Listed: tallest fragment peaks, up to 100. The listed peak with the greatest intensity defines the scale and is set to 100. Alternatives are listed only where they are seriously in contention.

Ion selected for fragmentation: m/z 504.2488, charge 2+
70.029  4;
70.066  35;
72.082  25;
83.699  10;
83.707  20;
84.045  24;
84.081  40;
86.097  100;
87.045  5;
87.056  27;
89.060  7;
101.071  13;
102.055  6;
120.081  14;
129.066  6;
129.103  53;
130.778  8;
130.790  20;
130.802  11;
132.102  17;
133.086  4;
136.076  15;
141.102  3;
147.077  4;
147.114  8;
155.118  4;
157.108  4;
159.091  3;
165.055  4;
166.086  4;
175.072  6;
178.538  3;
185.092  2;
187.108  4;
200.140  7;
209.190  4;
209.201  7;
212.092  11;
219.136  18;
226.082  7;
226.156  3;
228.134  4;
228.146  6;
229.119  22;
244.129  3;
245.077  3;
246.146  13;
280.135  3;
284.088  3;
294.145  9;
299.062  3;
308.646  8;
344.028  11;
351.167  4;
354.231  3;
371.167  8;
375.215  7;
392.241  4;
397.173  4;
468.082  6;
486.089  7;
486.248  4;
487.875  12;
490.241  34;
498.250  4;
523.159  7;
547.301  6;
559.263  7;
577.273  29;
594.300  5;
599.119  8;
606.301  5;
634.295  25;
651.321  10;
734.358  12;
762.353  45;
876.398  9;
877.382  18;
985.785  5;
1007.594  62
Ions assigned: 132.102 (y(1) +L), 246.146 (y(2) +N), 228.146 (b(2) +RA), 375.215 (b(3) +F), 490.241 (b(4) +D), 577.273 (b(5) +S), 634.295 (b(6) +G), 762.353 (b(7) +Q), 876.398 (b(8) +N), 228.134 (y(2)-H2O), 229.119 (y(2)-NH3), 559.263 (b(5)-H2O), 280.135 (b(5)-H2O++), 308.646 (b(6)-H2O++), 606.301 (a(6)), 734.358 (a(7)), 84.045 (immonium Q-NH3), 86.097 (immonium L/I), 87.056 (immonium N), 101.071 (immonium Q), 120.081 (immonium F)
Leading candidate: RAFDSGQNL (0.99)
Formula: C42H66N14O15; Calculated monoisotopic mass: 1006.4832 Da; Precursor mass error: -0.2 ppm; Matched intensity: 42%; Backbone bonds with an ion: 7 of 8; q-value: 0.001; Protein match: Eukaryotic elongation factor 2 kinase (EEF2K, O00418); Residues: 618-626; Neutral mass: 1006.483 Da; Order not shown by the fragments: R1-A2

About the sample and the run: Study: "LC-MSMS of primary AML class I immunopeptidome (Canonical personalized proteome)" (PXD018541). Sample species: Homo sapiens. Recorded for this sample: material: leukemic blasts; clinical group: acute myeloid leukemia; extract: MHC class I peptides. These are peptides measured without any protease digest. Acquisition was done on Q Exactive HF.